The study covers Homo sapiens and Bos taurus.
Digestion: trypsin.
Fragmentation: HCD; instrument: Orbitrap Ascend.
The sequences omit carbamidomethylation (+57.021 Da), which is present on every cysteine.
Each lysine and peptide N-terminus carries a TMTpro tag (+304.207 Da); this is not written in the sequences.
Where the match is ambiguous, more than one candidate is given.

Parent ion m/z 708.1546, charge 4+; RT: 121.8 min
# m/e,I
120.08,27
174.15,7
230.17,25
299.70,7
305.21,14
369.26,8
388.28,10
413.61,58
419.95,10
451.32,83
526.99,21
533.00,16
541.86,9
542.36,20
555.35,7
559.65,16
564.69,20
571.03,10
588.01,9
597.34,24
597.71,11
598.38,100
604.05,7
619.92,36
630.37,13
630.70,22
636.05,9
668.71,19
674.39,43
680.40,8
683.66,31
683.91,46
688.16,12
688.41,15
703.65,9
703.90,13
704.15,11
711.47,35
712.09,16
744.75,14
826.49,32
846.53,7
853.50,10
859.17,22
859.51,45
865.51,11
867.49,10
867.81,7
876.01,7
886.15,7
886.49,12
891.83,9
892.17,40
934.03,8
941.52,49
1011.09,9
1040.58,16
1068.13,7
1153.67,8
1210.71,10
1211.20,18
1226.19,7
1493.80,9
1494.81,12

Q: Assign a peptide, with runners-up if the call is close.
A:
1. KKS[Phospho]PNELVDDLFK [0.99]

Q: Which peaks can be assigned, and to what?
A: y1 = 451.32, y2 = 598.38, y2²⁺ = 299.70, y3 = 711.47, y4 = 826.49, y5 = 941.52, y6 = 1040.58, y7 = 1153.67, y10 = 1493.80, b1²⁺ = 369.26, b6³⁺ = 559.65, b7³⁺ = 597.34, b8³⁺ = 630.37, b9³⁺ = 668.71, b11³⁺ = 744.75, b3-H3PO4²⁺ = 619.92, b7-H3PO4²⁺ = 846.53, b10-H3PO4²⁺ = 1011.09, precursor-H3PO4⁴⁺ = 683.66, precursor-H2O⁴⁺ = 703.65, precursor-NH3⁴⁺ = 703.90, imm. F = 120.08, whole tag = 305.21, b8³⁺ M+1 = 630.70, precursor-H3PO4⁴⁺ M+1 = 683.91, precursor-NH3⁴⁺ M+1 = 704.15, y10 M+1 = 1494.81

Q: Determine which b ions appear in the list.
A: b1, b6, b7, b8, b9 and b11.

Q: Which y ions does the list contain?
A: y1, y2, y3, y4, y5, y6, y7 and y10.

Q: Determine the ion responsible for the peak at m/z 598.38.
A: m/z 598.38 is assigned as y2, that is, the last 2 residues (FK), charge 1+.

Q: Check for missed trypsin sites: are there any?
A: The sequence shows 2: after K1 and K2.